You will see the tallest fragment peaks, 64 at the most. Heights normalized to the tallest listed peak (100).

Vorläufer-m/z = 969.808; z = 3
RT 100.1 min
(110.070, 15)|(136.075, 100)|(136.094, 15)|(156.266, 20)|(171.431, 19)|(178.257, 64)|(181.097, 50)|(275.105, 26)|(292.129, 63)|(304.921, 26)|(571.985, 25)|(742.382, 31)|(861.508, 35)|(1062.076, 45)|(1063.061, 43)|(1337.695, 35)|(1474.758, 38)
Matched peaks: y8 = 861.508, y12 = 1337.695, y13 +H = 1474.758, y18++ = 1062.076, b2 +YQ = 292.129, b2-NH3 = 275.105, immonium H = 110.070, immonium Y = 136.075
Putative IDs:
* YQNSYEPFQYLHTDIFGPVHNLPK | 60%
Observed mass: 2906.402 Da

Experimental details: Experimental condition: organism: Saccharomyces cerevisiae. Protein digestion was performed with trypsin. Precursors were fragmented using HCD.